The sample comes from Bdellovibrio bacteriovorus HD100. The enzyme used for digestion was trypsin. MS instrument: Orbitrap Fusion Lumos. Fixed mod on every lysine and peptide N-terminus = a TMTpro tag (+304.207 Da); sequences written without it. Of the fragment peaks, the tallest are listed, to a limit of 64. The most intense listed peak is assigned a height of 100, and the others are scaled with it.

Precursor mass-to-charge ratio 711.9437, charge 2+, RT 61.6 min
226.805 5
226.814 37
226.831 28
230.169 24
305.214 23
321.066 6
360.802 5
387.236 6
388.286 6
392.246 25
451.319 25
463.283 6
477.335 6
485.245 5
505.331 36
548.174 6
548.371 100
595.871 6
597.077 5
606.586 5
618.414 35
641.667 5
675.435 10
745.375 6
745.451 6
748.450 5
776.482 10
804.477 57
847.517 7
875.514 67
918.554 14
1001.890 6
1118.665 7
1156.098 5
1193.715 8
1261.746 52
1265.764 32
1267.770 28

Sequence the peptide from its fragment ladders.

With a charge of 2+, the precursor at m/z 711.9437 amounts to 1421.873 Da as a neutral molecule.

In the y series, reading runs from the C-terminus and begins at water plus a proton (19.018):
y1 451.319: +432.301 = K(+304.21)
y2 548.371: +97.052 = P
y4 748.450: +200.079 = possibly A + E, or C + P (order not shown)
y6 918.554: +170.104 = possibly A + V, or G + L/I (order not shown)
Gap from the last y ion to MH+: 504.33 = possibly L/I + S, or T + V, after taking off the terminal +304.21 (order not shown)

Series: b; read from: N-terminus; start: a proton (1.007):
b1 392.246: +391.239 = S with the terminal +304.21
b2 505.331: +113.085 = L/I
b3 618.414: +113.083 = L/I
b4 675.435: +57.021 = G
b5 804.477: +129.042 = E
b6 875.514: +71.037 = A
Final b -> MH+ less water: 529.36 = possibly K(+304.21) + P (order not shown)

SLLGEAPK matches; calculated mass 1421.874 Da. These steps cannot tell L from I.

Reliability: firm
Fragment ions: {"548.37": "y2", "875.51": "b6", "804.48": "b5", "505.33": "b2", "618.41": "b3", "451.32": "y1", "392.25": "b1", "305.21": "cleaved tag", "918.55": "y6", "776.48": "a5", "675.44": "b4", "847.52": "a6", "477.34": "a2", "748.45": "y4"}